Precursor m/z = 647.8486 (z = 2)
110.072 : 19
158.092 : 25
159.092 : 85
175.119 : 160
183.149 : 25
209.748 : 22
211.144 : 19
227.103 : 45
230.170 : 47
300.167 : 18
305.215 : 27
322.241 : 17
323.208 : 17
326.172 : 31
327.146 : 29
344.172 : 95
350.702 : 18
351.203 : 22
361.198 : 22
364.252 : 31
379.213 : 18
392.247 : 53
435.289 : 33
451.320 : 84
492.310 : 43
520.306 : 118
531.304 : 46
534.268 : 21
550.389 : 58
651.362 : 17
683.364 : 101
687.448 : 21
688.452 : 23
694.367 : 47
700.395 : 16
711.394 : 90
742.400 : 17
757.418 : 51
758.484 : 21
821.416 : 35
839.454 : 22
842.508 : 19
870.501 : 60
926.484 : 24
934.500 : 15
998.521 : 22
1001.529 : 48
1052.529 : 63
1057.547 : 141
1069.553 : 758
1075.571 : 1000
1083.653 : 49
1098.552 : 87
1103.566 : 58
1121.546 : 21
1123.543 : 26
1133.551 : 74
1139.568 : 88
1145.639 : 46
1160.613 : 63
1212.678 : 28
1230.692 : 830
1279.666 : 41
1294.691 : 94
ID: [+304.2071]-SQPM[+15.9949]GLWR
Reliability: highly likely
Mods: a TMTpro tag on the N-terminus and oxidation on M4
Precursor error: +0.2 ppm
Intensity explained: 20%
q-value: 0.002
Protein: Zinc-alpha-2-glycoprotein (AZGP1, P25311)
Protein positions: 68-75
Taxon: Homo sapiens
Precursor neutral mass: 1293.683 Da
Order not shown by the fragments: P3-M4
Peak assignments: y1 +R (175.119), y2 +W (361.198), y4 +GL (531.304), b1 +[+304.2071]-S (392.247), b2 +Q (520.306), b5 +PM[+15.9949]G (821.416), b6 +L (934.500), y1-NH3 (158.092), y2-NH3 (344.172), y6-CH4SO (711.394), y7-CH4SO (839.454), b4-CH4SO (700.395), b5-CH4SO (757.418), b6-CH4SO (870.501), a1 (364.252), a2 (492.310), parent (1294.691), immonium W (159.092), tag ion (305.215)

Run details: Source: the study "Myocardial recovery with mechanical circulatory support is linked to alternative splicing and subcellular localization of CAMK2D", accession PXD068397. The sample originates from Homo sapiens. The peptides come from proteins digested with trypsin. For these measurements the instrument was Q Exactive HF-X. Fragment peaks have been charge-reduced to 1+ wherever their charge could be determined.